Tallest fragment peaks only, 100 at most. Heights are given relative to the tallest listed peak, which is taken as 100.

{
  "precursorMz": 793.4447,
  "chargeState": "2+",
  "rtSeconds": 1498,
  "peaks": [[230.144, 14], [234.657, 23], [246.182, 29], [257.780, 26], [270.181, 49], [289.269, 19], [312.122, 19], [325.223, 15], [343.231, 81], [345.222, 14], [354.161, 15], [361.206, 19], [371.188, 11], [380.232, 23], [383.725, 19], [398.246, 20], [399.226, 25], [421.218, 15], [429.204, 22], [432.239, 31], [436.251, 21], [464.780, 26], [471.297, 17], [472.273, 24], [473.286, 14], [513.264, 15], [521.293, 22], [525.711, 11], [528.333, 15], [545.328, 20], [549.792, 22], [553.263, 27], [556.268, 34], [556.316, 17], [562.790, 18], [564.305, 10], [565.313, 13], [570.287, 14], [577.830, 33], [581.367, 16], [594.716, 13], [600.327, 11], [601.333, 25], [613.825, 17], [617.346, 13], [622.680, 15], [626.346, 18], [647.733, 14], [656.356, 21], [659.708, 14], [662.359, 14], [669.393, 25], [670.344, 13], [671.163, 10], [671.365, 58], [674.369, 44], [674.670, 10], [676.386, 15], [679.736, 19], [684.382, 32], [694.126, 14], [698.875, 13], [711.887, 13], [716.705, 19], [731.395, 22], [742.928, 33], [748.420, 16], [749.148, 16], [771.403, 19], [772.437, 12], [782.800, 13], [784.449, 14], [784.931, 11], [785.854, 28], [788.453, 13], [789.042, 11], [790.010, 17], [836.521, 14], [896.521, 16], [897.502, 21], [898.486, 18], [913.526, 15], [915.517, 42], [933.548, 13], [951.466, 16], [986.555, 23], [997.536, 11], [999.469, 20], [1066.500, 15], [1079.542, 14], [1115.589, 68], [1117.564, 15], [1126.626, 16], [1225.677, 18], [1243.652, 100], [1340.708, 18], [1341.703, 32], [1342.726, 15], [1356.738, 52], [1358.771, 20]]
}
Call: TKLQEAQLELADVK
Conf.: firm, 99%
Alternatives: none in contention
PTMs: none; Intensity explained: 42%; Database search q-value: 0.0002
Fragment matches:
m/z 246.182: y2
m/z 325.223: b3-H2O
m/z 343.231: b3
m/z 361.206: y3
m/z 399.226: LADV internal
m/z 432.239: y4
m/z 471.297: b4
m/z 521.293: b9^2+
m/z 545.328: y5
m/z 549.792: y10-NH3^2+
m/z 577.830: b10^2+
m/z 600.327: b5
m/z 613.825: y11-NH3^2+
m/z 656.356: y6-H2O
m/z 671.365: b6
m/z 674.369: y6
m/z 711.887: b13-NH3^2+
m/z 742.928: y13^2+
m/z 784.449: precursor-H2O^2+
m/z 784.931: precursor-NH3^2+
m/z 897.502: y8-H2O
m/z 898.486: y8-NH3
m/z 915.517: y8
m/z 986.555: y9
m/z 1115.589: y10
m/z 1225.677: b11
m/z 1243.652: y11
m/z 1340.708: b12
m/z 1356.738: y12

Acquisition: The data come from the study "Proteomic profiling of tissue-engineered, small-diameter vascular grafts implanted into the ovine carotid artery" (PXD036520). In terms of species, the sample is from Ovis aries. The proteins underwent trypsin digestion. Data acquired on timsTOF Pro.